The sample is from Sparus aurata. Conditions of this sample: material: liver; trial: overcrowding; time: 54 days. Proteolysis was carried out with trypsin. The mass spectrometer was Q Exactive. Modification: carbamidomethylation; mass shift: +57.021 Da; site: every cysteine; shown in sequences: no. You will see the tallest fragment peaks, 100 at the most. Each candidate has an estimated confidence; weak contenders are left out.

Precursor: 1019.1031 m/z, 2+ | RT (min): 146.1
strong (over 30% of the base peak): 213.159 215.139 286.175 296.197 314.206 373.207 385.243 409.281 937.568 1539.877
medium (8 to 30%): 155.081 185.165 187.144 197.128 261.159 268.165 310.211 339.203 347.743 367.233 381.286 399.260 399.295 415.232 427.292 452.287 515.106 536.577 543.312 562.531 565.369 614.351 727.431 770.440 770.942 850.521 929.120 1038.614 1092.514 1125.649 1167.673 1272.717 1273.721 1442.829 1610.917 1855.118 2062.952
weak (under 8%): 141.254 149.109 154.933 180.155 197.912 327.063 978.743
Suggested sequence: VITIAPGLFSTPLLAGLPEK
Assignment confidence: 99%
Molecular formula: C97H161N21O26
Precursor error: -0.3 ppm
Explained intensity: 78%
From protein: 3-hydroxyacyl-CoA dehydrogenase type-2 (HSD17B10, A0A671VGZ6)
Protein's organism: Sparus aurata
Order taken from the database: V1-I2, G7-L8, P12-L13, G16-L17, P18-K20
Peak annotations: {"y15": 1539.877, "b3-H2O": 296.197, "y9": 937.568, "b3": 314.206, "b4-H2O": 409.281, "y3": 373.207, "internal IT": 215.139, "b2": 213.159, "internal TIA": 286.175, "internal ITIA": 399.260, "a2": 185.165, "internal PGL": 268.165, "y12+i": 1273.721, "y12": 1272.717, "internal IT-CO": 187.144, "internal PGLF": 415.232, "y16": 1610.917, "internal PLLAGL": 565.369, "y10": 1038.614, "y11": 1125.649, "y6": 614.351, "y14": 1442.829, "b4": 427.292, "y15^2+i": 770.942, "internal IT-H2O": 197.128, "internal IAPG": 339.203, "y15^2": 770.440, "y7": 727.431, "internal PLLAG": 452.287, "internal LF": 261.159, "a4": 399.295, "internal PG": 155.081, "y5": 543.312}